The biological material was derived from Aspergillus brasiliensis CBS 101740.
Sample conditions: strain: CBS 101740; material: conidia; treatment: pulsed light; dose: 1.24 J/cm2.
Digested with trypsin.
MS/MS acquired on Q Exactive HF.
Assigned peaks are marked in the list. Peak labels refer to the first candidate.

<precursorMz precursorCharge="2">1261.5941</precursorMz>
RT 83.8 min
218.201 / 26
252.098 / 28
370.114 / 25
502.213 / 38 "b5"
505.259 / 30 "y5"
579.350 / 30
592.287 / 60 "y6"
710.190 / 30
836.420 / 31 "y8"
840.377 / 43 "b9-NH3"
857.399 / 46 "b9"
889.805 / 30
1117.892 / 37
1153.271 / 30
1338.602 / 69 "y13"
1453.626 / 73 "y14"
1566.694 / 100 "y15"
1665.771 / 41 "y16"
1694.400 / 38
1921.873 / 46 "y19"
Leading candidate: AEVSDVANAVLDGADC(cam)VMLSGETAK - highly likely, 90%
Modified residues: carbamidomethylation on C16; Formula: C103H172N28O41S2; Precursor error: +2.4 ppm; Bond coverage: 9 of 24; Source protein: Pyruvate kinase (ASPBRDRAFT_29814, A0A1L9UMT3); Residues: 327-351; Species: Aspergillus brasiliensis